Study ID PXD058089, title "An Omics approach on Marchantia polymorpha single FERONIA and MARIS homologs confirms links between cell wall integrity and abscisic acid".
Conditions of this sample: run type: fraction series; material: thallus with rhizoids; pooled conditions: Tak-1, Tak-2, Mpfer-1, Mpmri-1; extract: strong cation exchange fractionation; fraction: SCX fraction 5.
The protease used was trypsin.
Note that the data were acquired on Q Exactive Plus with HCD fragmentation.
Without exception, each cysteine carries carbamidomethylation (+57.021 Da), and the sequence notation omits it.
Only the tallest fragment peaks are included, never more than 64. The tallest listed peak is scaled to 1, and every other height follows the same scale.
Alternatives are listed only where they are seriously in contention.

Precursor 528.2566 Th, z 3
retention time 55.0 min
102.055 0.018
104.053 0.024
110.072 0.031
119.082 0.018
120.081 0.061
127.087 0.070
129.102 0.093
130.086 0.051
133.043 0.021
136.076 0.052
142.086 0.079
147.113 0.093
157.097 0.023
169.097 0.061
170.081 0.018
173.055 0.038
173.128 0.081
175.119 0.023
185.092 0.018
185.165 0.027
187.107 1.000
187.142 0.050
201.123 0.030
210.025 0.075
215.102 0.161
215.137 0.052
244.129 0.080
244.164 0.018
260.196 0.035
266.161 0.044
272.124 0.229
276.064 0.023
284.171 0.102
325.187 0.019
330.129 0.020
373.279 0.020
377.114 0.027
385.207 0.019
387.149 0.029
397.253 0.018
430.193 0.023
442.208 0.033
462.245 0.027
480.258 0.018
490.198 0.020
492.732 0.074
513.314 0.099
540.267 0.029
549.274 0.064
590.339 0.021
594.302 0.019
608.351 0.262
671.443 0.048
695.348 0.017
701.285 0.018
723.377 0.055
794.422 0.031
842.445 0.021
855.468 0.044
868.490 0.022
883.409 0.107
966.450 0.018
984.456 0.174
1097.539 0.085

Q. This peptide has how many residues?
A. 14 amino acid residues.

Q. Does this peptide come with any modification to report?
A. No modification to report.

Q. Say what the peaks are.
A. 187.107: a2+, 608.351: y5+, 272.124: int VDG, 984.456: y8+, 215.102: b2+, 883.409: y7+, 284.171: y2+, 129.102: y1-H2O+, 147.113: y1+, 1097.539: y9+, 492.732: y8++, 549.274: y9++, 723.377: y6+, 215.137: int LT, 130.086: y1-NH3+, 187.142: int LT-CO, 266.161: y2-H2O+, 173.055: int DG, 442.208: y7++, 110.072: immonium H, 387.149: b4+, 540.267: y9-H2O++, 462.245: int PNIH, 377.114: int TCD, 157.097: int GV, 276.064: int CD, 133.043: immonium C(cam), 490.198: int LTCD, 330.129: b3+, 325.187: int PNI, 385.207: int DGVL, 966.450: y8-H2O+, 397.253: y3+

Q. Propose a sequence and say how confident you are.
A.
- DVDGVLTCDPNIHK (prob. 99%)